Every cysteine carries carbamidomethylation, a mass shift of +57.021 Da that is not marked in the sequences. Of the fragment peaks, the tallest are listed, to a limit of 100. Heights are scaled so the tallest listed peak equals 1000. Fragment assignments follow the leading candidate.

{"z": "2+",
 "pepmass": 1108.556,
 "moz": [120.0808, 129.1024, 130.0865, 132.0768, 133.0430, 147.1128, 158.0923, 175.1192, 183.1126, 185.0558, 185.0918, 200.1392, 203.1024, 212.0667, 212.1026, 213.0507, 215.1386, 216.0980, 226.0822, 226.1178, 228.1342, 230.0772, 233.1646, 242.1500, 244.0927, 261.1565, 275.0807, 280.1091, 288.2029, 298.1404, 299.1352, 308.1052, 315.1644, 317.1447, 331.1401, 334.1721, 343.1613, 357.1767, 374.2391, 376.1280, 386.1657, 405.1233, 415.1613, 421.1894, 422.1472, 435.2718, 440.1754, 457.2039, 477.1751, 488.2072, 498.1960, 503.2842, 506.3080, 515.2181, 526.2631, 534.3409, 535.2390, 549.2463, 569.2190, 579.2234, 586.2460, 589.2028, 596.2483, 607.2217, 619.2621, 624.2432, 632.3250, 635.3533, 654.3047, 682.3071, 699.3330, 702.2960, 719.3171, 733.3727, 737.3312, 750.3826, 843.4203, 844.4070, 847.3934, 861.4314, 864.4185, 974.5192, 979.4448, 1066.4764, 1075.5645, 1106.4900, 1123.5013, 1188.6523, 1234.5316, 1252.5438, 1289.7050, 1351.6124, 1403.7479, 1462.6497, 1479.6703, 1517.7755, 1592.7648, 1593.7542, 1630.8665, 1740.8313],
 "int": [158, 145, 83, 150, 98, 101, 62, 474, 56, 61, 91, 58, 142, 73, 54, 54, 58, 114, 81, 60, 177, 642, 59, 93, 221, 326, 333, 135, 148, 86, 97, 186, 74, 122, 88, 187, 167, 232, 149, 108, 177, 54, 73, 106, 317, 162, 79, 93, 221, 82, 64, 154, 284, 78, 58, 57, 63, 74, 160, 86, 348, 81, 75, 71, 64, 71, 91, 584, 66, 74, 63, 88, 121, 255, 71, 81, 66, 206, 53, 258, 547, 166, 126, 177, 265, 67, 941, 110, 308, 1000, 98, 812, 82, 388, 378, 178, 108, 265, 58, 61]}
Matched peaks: y(1)+ = 147.1128, y(2)+ = 261.1565, y(3)+ = 374.2391, y(4)+ = 503.2842, y(5)+ = 632.3250, y(6)+ = 733.3727, y(7)+ = 861.4314, y(8)+ = 974.5192, y(9)+ = 1075.5645, y(10)+ = 1188.6523, y(11)+ = 1289.7050, y(12)+ = 1403.7479, y(13)+ = 1517.7755, y(14)+ = 1630.8665, b(2)+ = 230.0772, b(3)+ = 343.1613, b(4)+ = 457.2039, b(5)+ = 586.2460, b(6)+ = 699.3330, y(1)-H2O+ = 129.1024, y(1)-NH3+ = 130.0865, y(7)-H2O+ = 843.4203, y(7)-NH3+ = 844.4070, y(13)-H2O++ = 750.3826, b(2)-H2O+ = 212.0667, b(2)-NH3+ = 213.0507, b(4)-NH3+ = 440.1754, b(5)-NH3+ = 569.2190, b(6)-NH3+ = 682.3071, a(3)+ = 315.1644, internal LNE = 357.1767
Suggested sequence: DNLNEINNTLTIQTEELNK
How sure: 99%
Modified residues: none | Chemical formula: C92H154N26O37 | Bonds covered: 17 of 18 | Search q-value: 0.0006 | From protein: Golgin subfamily A member 4 (LOC118262310, A0A9R0EEZ8) | Position in protein: 957-975 | Protein's organism: Spodoptera frugiperda

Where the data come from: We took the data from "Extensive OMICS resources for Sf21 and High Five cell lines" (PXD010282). The study covers Spodoptera frugiperda and Trichoplusia ni. The sample: strain: Sf21; material: cells; extract: tryptic peptides, high pH reversed-phase prefractionated; method: MaxQuant Andromeda peak list, HCD FTMS. Proteins were subjected to digestion with trypsin. Where isotope peaks gave a fragment's charge, it was converted to its singly charged m/z.